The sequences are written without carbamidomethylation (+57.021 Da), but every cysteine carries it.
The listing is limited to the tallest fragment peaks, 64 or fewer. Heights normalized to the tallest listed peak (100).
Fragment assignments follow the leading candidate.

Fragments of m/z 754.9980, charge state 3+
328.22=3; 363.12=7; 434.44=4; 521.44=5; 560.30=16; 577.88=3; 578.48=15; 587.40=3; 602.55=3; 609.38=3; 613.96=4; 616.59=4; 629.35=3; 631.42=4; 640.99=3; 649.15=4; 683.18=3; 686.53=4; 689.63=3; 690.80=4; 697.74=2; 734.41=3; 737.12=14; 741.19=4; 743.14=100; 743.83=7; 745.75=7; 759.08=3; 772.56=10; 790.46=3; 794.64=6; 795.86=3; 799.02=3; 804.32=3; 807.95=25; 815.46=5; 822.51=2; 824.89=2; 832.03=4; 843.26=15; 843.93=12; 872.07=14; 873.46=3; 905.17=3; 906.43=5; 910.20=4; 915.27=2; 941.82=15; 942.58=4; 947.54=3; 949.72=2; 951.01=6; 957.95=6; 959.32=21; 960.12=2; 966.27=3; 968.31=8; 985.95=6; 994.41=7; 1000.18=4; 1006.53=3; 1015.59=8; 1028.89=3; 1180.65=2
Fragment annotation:
y4: 434.44
y5 +S: 521.44
y6 +G: 578.48
b5: 587.40
b15 2+: 737.12
b16 2+ +A: 772.56
b17 2+ +A: 807.95
b18 2+ +A: 843.26
b19 2+ +G: 872.07
y7-H2O: 631.42
b6-H3PO4: 560.30
b17-H3PO4 2+: 759.08
Candidates:
  S(ph)NSM(ox)AAPFANTAAAAAAAGSASTR 70%
  SNS(ph)M(ox)AAPFANTAAAAAAAGSASTR 15%
Localization is not certain.
Precursor neutral mass: 2261.972 Da

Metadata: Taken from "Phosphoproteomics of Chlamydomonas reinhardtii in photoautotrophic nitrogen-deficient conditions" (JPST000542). Sample conditions: organism: Chlamydomonas reinhardtii; material: cells; genotype: wild type; medium: photoautotrophic, nitrogen-deficient, air with 5% CO2. The proteins underwent trypsin digestion. The instrument was LTQ Orbitrap. Fragments were measured at unit resolution, so match them within 0.5 m/z.